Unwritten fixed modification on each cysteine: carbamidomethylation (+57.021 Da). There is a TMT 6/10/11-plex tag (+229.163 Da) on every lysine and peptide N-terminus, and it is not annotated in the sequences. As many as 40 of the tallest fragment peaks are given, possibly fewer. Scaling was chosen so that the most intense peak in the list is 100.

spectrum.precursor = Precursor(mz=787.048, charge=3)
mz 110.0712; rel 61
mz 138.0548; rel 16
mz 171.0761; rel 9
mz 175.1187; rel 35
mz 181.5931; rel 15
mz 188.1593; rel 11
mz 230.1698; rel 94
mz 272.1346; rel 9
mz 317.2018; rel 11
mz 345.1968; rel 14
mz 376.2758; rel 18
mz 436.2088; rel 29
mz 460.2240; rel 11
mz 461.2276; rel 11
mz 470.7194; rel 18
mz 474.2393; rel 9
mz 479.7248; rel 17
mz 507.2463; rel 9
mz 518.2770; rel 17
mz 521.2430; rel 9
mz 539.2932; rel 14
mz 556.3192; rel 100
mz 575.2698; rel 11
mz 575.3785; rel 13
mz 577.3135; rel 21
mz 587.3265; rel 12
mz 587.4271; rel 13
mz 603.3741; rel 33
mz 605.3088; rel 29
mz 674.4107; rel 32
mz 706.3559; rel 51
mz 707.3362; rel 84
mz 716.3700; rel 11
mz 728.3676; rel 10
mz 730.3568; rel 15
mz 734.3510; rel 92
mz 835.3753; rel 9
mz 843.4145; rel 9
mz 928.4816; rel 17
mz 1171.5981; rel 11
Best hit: SSGGSEHSTEGSVSLGDGPLNR [high]
PTMs: only the fixed ones
Molecular formula: C92[13C]4H156N29[15N]O39
Calculated monoisotopic mass: 2358.1250 Da
Intensity explained: 64%
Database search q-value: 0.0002
Precursor neutral mass: 2358.122 Da
Order taken from the database: S2-G4, T9-E10, G11-V13, S14-L15, G16-D17, G18-N21
Annotated peaks:
mz 110.0712; rel 61; id imm H
mz 138.0548; rel 16; id unassigned
mz 171.0761; rel 9; id unassigned
mz 175.1187; rel 35; id y1
mz 181.5931; rel 15; id unassigned
mz 188.1593; rel 11; id unassigned
mz 230.1698; rel 94; id cleaved tag
mz 272.1346; rel 9; id y2-NH3
mz 317.2018; rel 11; id b1
mz 345.1968; rel 14; id unassigned
mz 376.2758; rel 18; id unassigned
mz 436.2088; rel 29; id b7++
mz 460.2240; rel 11; id unassigned
mz 461.2276; rel 11; id unassigned
mz 470.7194; rel 18; id b8-H2O++
mz 474.2393; rel 9; id unassigned
mz 479.7248; rel 17; id b8++
mz 507.2463; rel 9; id unassigned
mz 518.2770; rel 17; id b4
mz 521.2430; rel 9; id b9-H2O++
mz 539.2932; rel 14; id y5-NH3
mz 556.3192; rel 100; id y5
mz 575.2698; rel 11; id unassigned
mz 575.3785; rel 13; id unassigned
mz 577.3135; rel 21; id a5
mz 587.3265; rel 12; id unassigned
mz 587.4271; rel 13; id unassigned
mz 603.3741; rel 33; id unassigned
mz 605.3088; rel 29; id b5
mz 674.4107; rel 32; id unassigned
mz 706.3559; rel 51; id a6
mz 707.3362; rel 84; id unassigned
mz 716.3700; rel 11; id unassigned
mz 728.3676; rel 10; id y7
mz 730.3568; rel 15; id unassigned
mz 734.3510; rel 92; id b6
mz 835.3753; rel 9; id unassigned
mz 843.4145; rel 9; id unassigned
mz 928.4816; rel 17; id y9
mz 1171.5981; rel 11; id y12

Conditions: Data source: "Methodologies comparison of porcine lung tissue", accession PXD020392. Sampled organism(s): Sus scrofa domesticus. Sample conditions: material: lung tissue; tmt mix: control and hydrogen sulfide inhalation lung samples; fraction: fraction 4. The protease used was trypsin. These are HCD spectra acquired on Orbitrap Fusion Lumos.